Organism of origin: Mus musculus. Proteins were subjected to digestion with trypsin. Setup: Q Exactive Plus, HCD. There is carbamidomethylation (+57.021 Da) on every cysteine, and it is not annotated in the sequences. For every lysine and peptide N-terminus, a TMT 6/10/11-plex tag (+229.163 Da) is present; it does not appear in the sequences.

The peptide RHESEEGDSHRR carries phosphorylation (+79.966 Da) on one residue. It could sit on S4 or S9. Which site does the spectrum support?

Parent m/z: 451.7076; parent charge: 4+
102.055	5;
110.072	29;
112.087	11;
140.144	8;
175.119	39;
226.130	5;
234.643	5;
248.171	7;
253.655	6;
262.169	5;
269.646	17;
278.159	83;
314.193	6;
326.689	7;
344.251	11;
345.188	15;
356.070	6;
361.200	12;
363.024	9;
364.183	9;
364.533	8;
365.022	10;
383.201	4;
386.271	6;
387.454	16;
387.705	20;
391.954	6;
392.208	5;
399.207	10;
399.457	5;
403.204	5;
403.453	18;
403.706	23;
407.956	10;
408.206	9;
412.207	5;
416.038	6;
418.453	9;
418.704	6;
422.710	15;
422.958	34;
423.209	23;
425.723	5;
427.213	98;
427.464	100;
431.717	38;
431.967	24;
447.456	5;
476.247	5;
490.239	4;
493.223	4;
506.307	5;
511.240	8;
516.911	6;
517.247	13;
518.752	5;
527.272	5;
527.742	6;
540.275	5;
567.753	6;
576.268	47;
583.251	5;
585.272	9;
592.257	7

Evidence: y4^2 at 278.159, y6^2 at 364.183 and y8^2 at 493.223. Fits S4. Does not fit S9. RHES(+79.97)EEGDSHRR, with S4 as the site.

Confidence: 0.99
Peak identities: 427.464 prec-98^4 iso1, 427.213 prec-98^4, 278.159 y4^2, 576.268 b8-98^2, 175.119 y1, 110.072 imm. H, 269.646 y4-17^2, 361.200 b4-98^2, 112.087 imm. R-17, 364.183 y6^2, 326.689 b3^2, 592.257 y10-98^2, 386.271 b1, 314.193 y2-17, 253.655 b2-17^2, 527.742 y9-98^2, 518.752 b7-98^2, 425.723 b5-98^2, 234.643 y3^2, 262.169 b2^2, 102.055 imm. E, 226.130 y3-17^2, 506.307 b2-17, 447.456 prec-17^4, 490.239 b6-98^2, 493.223 y8^2